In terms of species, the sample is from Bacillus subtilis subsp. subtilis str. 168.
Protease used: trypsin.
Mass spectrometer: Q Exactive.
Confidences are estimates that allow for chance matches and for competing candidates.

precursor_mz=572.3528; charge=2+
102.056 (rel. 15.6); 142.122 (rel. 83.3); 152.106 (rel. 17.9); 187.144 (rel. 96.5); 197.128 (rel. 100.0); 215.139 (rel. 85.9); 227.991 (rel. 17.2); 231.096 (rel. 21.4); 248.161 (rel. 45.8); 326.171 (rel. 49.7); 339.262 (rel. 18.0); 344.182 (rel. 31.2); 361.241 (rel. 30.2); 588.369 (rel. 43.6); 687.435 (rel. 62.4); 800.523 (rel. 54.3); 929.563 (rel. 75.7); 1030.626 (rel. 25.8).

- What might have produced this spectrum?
  LTELVNILTK (prob. 0.99)

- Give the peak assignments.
  248.161	y2
361.241	y3
588.369	y5
687.435	y6
800.523	y7
929.563	y8
1030.626	y9
215.139	b2
344.182	b3
197.128	b2-H2O
326.171	b3-H2O
187.144	a2
231.096	int TE
102.056	immonium E

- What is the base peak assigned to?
  The m/z 197.128 peak is b2-H2O, meaning the first 2 residues (LT), charge 1+ after loss of water.

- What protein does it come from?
  Uncharacterized protein YjlC (yjlC, O34633), residues 42 to 51.

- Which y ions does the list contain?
  y2, y3, y5, y6, y7, y8 and y9.

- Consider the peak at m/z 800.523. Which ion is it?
  mz=800.523; ion=y7; description=the last 7 residues (LVNILTK), charge 1+